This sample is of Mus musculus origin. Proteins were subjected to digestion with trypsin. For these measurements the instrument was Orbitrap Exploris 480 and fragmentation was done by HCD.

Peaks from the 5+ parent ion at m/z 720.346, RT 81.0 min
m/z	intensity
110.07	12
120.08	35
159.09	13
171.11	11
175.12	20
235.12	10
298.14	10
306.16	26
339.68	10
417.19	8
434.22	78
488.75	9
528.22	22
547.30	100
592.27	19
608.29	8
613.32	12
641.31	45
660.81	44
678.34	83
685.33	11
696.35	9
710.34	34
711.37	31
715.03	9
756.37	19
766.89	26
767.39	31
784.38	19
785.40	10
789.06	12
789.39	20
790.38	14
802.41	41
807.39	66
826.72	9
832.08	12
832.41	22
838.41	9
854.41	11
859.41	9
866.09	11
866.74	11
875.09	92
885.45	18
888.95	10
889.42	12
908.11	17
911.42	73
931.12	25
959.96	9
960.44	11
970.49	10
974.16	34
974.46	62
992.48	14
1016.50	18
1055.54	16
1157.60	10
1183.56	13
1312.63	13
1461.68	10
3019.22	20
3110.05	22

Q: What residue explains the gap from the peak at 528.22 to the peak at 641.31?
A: The spacing comes out at 113.09. That corresponds to leucine or isoleucine (L/I), residue mass 113.08.

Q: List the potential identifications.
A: FGGEHIPNSPFHVLACDPLPHVEEPAEMLQMR
Chance of being right: 99%

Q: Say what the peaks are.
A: 110.07 H immonium, 120.08 F immonium, 175.12 y1, 235.12 internal PH, 298.14 internal EPA, 306.16 y2, 339.68 y5(2+), 417.19 y3-NH3, 434.22 y3, 528.22 b5, 547.30 y4, 592.27 b11(2+), 641.31 b6, 660.81 b12(2+), 678.34 y5, 710.34 b13(2+), 766.89 b14(2+), 767.39 b14(2+) iso1, 789.06 b22(3+), 802.41 b15(2+), 807.39 y6, 832.08 b23(3+), 832.41 b23(3+) iso1, 875.09 b24(3+), 888.95 y15(2+), 911.42 b17(2+), 931.12 b26(3+), 959.96 b18(2+), 1016.50 b19(2+), 1183.56 b11

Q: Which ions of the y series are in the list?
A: y1, y2, y3, y4, y5, y6 and y15.

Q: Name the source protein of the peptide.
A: Filamin-C (Flnc, Q8VHX6), residues 1721 to 1752.

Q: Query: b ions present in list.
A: b5, b6, b11, b12, b13, b14, b15, b17, b18, b19, b22, b23, b24 and b26.

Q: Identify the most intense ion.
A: m/z 547.30: y4, the last 4 residues (LQMR), charge 1+.